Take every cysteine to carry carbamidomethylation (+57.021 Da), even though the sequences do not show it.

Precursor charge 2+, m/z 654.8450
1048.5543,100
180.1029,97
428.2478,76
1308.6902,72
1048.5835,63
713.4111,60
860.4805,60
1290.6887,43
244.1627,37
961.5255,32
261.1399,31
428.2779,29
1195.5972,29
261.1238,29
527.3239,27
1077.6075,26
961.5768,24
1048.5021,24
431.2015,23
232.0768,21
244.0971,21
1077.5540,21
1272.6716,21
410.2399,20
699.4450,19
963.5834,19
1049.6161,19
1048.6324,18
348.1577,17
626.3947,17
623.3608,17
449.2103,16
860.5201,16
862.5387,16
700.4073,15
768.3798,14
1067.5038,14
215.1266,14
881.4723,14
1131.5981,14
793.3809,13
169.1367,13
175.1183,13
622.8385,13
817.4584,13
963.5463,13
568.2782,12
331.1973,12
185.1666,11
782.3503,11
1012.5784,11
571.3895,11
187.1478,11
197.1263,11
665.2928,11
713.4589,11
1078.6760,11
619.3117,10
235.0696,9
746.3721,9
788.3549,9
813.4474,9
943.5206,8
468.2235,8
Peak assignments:
244.1627 → y_2 +PK
331.1973 → y_3 +S
428.2478 → y_4 +P
527.3239 → y_5 +V
626.3947 → y_6 +V
713.4111 → y_7 +S
860.4805 → y_8 +F
961.5255 → y_9 +T
1048.5543 → y_10 +S
1195.5972 → y_11 +M[Oxidation]
261.1238 → b_2 +IM[Oxidation]
348.1577 → b_3 +S
449.2103 → b_4 +T
410.2399 → y_4-H2O
943.5206 → y_9-H2O
1131.5981 → y_11-CH4SO
197.1263 → b_2-CH4SO
431.2015 → b_4-H2O
665.2928 → b_6-H2O
Plausible peptides:
#1 IM[Oxidation]STFSVVPSPK (prob. 99%)
Mods: oxidation on M2 | Calculated mass: 1307.6795 Da | Precursor mass error: -3.1 ppm | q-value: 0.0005 | Precursor neutral mass: 1307.675 Da

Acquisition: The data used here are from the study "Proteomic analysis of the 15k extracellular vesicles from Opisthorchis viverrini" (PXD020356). The origin of the sample is Opisthorchis viverrini. Sample details: material: extracellular vesicles pelleting at 15,000 g (microvesicles); extract: EV cargo (luminal) proteins. Enzyme used for proteolysis: trypsin. The instrument used was TripleTOF 6600.